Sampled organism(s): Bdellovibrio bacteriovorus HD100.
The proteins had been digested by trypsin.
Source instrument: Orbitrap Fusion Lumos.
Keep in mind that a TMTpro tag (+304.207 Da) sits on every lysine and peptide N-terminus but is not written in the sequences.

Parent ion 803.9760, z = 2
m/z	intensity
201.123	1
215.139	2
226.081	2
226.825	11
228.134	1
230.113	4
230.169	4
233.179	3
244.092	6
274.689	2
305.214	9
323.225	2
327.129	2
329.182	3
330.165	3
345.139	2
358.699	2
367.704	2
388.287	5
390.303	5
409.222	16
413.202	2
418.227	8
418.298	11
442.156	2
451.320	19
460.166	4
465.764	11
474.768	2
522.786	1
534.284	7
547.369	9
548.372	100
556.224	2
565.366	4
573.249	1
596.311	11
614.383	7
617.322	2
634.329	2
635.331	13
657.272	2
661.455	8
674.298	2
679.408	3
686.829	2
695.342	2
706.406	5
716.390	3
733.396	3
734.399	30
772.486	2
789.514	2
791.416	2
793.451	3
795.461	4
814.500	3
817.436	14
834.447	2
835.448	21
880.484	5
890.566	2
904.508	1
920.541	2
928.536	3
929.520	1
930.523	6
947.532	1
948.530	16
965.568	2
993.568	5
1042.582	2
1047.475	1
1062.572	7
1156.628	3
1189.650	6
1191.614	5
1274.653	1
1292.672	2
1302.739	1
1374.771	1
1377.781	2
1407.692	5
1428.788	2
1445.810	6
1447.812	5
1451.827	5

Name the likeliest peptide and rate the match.
IFNNSLYK, 99%

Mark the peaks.
451.320: y_1; 418.298: b_1; 305.214: intact tag; 614.383: y_2; 1189.650: y_7; 390.303: a_1; 993.568: b_6; 880.484: b_5; 565.366: b_2; 795.461: p-NH3++; 814.500: y_4; 793.451: b_4; 928.536: y_5; 1156.628: b_7; 679.408: b_3; 965.568: a_6; 1042.582: y_6
Another precursor seems to contribute: GGDTVTLNETDLTQIPK, 3+, precursor 804.11. Ions: 534.284: b_3; 548.372: y_2; 635.331: b_4; 661.455: y_3; 734.399: b_5; 789.514: y_4; 835.448: b_6; 890.566: y_5; 948.530: b_7; 1062.572: b_8; 1191.614: b_9; 1407.692: b_11